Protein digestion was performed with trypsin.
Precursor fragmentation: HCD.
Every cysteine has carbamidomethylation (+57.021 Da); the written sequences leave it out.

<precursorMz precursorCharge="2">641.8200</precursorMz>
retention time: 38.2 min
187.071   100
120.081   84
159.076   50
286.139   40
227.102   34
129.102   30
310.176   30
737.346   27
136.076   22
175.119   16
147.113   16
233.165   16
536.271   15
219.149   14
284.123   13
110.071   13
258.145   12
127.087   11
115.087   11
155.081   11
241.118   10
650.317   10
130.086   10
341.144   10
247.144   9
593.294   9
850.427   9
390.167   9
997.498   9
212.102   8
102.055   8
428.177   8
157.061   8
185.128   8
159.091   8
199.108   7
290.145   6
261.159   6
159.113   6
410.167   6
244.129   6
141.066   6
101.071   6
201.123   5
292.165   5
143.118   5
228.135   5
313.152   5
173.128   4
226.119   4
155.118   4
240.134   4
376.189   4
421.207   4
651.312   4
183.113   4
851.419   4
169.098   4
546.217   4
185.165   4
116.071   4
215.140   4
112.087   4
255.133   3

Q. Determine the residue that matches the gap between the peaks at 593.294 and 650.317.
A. Measured gap 57.023 versus residue mass 57.021: a match to glycine (G).

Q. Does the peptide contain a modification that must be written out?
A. The answer is no.

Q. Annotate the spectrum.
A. 147.11 y1; 310.18 y2; 536.27 y4; 593.29 y5; 650.32 y6; 737.35 y7; 850.43 y8; 997.50 y9; 187.07 b2; 286.14 b3; 129.10 y1-H2O; 130.09 y1-NH3; 292.17 y2-H2O; 421.21 y3-H2O; 159.08 a2; 258.15 a3; 127.09 internal GP-CO; 155.08 internal GP; 173.13 internal LS-CO; 183.11 internal LS-H2O; 199.11 internal PE-CO; 201.12 internal LS; 212.10 internal GGP; 219.15 internal VF-CO; 227.10 internal PE; 233.17 internal FL-CO; 247.14 internal VF; 261.16 internal FL; 284.12 internal GPE; 341.14 internal GGPE; 390.17 internal PEY; 102.06 immonium E; 120.08 immonium F; 136.08 immonium Y

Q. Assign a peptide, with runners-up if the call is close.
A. DAVFLSGGPEYK (very high)

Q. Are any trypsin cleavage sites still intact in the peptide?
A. Zero missed sites.

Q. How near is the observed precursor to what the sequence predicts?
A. Using the theoretical m/z of 641.8193, one obtains an error of +1.0 ppm.